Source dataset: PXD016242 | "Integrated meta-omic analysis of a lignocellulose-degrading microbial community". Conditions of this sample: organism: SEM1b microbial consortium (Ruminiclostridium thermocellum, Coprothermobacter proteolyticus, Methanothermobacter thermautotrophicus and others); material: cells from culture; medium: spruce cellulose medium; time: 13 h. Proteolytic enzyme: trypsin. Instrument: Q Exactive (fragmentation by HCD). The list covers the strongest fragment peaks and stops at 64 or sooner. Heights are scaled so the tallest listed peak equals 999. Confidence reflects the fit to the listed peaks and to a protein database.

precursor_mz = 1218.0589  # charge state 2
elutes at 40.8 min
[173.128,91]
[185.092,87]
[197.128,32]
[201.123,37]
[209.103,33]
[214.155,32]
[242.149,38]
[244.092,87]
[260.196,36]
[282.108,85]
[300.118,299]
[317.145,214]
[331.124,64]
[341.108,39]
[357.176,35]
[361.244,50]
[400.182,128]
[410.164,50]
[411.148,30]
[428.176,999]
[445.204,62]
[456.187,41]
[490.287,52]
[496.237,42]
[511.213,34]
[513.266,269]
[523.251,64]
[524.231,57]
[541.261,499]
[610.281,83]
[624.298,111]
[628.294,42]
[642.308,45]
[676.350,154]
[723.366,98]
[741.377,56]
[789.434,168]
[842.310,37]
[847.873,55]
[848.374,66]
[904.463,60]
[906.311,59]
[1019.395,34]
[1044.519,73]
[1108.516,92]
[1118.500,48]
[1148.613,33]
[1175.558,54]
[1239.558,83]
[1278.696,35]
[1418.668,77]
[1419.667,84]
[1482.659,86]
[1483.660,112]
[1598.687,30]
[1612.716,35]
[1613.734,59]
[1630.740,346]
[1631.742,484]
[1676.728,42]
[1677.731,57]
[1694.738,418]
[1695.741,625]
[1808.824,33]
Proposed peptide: TVPSDQIPDGWMGM(+15.99)DIGEETIK
Chance of being right: 0.90
Theoretical neutral mass: 2434.1032 Da
Explained intensity: 75%
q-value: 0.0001
Protein match: Phosphoglycerate kinase (pgk, A3DBQ0)
Location: 284-305
Observed mass: 2434.103 Da
Explained peaks: {"a2": 173.128, "b2": 201.123, "y2": 260.196, "int(PSD-H2O)": 282.108, "int(PSD)": 300.118, "int(SDQ)": 331.124, "int(DQI)": 357.176, "y3": 361.244, "int(PSDQ)": 428.176, "int(PDGW)": 456.187, "y4": 490.287, "int(PSDQI)": 541.261, "b6-H2O": 610.281, "b6": 628.294, "y6": 676.350, "b7-H2O": 723.366, "b7": 741.377, "y7": 789.434, "y15++": 847.873, "y15++ 13C": 848.374, "y8": 904.463, "y10-CH4SO": 1044.519, "y10": 1108.516, "y11-CH4SO": 1175.558, "y11": 1239.558, "y13-CH4SO": 1418.668, "y13-CH4SO 13C": 1419.667, "y13": 1482.659, "y13 13C": 1483.660, "y15-CH4SO": 1630.740, "y15-CH4SO 13C": 1631.742, "y15-H2O": 1676.728, "y15-H2O 13C": 1677.731, "y15": 1694.738, "y15 13C": 1695.741}